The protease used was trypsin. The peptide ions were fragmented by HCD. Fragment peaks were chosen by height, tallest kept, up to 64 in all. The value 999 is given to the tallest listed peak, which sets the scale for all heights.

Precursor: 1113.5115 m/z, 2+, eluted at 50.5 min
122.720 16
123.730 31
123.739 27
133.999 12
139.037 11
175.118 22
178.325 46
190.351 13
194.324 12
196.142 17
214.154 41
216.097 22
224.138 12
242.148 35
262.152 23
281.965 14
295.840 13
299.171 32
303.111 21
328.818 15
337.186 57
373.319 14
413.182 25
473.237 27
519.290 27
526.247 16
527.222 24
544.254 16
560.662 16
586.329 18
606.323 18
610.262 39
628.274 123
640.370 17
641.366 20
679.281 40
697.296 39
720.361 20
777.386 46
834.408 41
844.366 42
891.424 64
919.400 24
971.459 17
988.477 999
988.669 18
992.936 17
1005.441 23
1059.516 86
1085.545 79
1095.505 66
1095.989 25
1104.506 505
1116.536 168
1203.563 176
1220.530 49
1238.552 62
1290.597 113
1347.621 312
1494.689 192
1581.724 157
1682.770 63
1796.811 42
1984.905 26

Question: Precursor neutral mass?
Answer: 2225.008 Da, i.e. (m/z − 1.00728) × 2.

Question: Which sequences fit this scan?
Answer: {"QLGMNTSFGSSGAPGGGGGSGSLSR": "confident, 99%"}

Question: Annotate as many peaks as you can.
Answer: y1 = 175.118; a2 = 214.154; NT internal = 216.097; b2-H2O = 224.138; b2 = 242.148; y2 = 262.152; b3 = 299.171; GMN internal = 303.111; b4-NH3 = 413.182; y5 = 519.290; b5-H2O = 526.247; b5-NH3 = 527.222; b5 = 544.254; y6 = 606.323; b6-NH3 = 628.274; y8 = 720.361; y9 = 777.386; y10 = 834.408; y11 = 891.424; b9-NH3 = 919.400; y12-NH3 = 971.459; y12 = 988.477; y23^2+ = 992.936; b10-H2O = 1005.441; y13 = 1059.516; p-H2O^2+ = 1104.506; y14 = 1116.536; y15 = 1203.563; b13-H2O = 1220.530; b13 = 1238.552; y16 = 1290.597; y17 = 1347.621; y18 = 1494.689; y19 = 1581.724; y20 = 1682.770; y21 = 1796.811

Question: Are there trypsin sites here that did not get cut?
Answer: Count: 0.